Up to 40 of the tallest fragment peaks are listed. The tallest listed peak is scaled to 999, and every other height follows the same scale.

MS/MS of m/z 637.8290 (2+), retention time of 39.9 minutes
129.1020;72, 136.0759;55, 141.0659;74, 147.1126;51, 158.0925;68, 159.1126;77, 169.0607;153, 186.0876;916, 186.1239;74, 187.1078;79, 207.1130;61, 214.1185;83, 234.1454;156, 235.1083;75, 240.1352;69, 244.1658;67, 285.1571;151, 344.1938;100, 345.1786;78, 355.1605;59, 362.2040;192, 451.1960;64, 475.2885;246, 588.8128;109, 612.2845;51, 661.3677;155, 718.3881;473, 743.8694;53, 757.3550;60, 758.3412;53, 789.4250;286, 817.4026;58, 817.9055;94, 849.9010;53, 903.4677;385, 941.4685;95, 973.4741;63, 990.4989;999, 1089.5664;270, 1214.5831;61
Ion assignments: y9 = 990.4989 | b2 = 186.0876 | y6 = 718.3881 | y8 = 903.4677 | y7 = 789.4250 | y10 = 1089.5664 | y4 = 475.2885 | y3 = 362.2040 | y2 = 234.1454 | y5 = 661.3677 | b2-17 = 169.0607 | b3 = 285.1571 | y3-18 = 344.1938 | int(NV) = 214.1185 | int(VS) = 187.1078 | y3-17 = 345.1786 | int(VS-28) = 159.1126 | int(NV-28) = 186.1239 | y1-18 = 129.1020 | a2 = 158.0925 | y9-17 = 973.4741 | b4-17 = 355.1605 | y1 = 147.1126
First choice: ANVSNAGWLQSK
How sure: secure, 99%
Runners-up: n/a
Modifications: none
Chemical formula: C55H87N17O18
Calculated mass: 1273.6415 Da
Mass error: +1.5 ppm
Matched intensity: 82%
Bonds covered: 10 of 11
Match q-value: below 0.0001
Protein's organism: Toxoplasma gondii
Observed mass: 1273.643 Da
Order not shown by the fragments: A1-N2

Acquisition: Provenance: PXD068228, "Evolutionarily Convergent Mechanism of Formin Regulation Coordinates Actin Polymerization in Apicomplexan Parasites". In terms of species, the sample is from Toxoplasma gondii ME49. Experimental condition: strain: ME49; extract: in-gel tryptic digest. Protease used: trypsin. Instrument of acquisition: Orbitrap Eclipse.